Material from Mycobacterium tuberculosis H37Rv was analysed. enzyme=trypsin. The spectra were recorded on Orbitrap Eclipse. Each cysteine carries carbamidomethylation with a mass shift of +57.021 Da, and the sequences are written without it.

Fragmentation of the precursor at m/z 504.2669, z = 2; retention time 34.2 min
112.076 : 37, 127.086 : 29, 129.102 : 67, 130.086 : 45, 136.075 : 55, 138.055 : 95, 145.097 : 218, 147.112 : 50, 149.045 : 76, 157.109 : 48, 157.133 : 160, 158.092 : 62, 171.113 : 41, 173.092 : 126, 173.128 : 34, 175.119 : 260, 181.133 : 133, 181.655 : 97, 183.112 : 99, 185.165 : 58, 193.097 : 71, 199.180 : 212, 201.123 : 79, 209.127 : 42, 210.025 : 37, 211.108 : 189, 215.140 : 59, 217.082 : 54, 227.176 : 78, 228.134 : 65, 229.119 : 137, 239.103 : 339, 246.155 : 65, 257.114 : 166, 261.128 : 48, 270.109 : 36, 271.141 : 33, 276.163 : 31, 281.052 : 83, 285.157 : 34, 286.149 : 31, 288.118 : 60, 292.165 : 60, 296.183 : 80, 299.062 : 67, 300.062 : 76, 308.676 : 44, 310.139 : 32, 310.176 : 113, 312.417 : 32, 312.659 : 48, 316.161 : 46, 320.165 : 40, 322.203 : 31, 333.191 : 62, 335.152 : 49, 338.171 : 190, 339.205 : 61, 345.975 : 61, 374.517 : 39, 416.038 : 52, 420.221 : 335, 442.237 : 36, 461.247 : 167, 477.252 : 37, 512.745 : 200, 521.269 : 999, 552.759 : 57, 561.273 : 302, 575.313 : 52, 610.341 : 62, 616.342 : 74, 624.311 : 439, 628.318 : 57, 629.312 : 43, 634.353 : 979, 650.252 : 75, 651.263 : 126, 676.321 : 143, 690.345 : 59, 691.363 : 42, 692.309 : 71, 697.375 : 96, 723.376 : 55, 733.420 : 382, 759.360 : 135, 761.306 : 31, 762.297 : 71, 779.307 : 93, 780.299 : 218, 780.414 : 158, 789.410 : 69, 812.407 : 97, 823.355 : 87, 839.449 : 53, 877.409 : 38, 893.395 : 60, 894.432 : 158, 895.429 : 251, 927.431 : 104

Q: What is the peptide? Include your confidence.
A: INGVYGQTR
Match confidence: high

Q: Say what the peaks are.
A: [(175.119, "y1"), (276.163, "y2"), (461.247, "y4"), (624.311, "y5"), (312.659, "y5++"), (723.376, "y6"), (780.414, "y7"), (894.432, "y8"), (228.134, "b2"), (285.157, "b3"), (157.109, "y1-H2O"), (158.092, "y1-NH3"), (877.409, "y8-NH3"), (211.108, "b2-NH3"), (136.075, "imm Y")]
Likely interfering peptide: TADTPPDDSGGLHAR, charge 3, m/z 503.90; its peaks: b2 173.092, y2 246.155, b3 288.118, y6 610.341, y7 697.375, y8 812.407, y9 927.431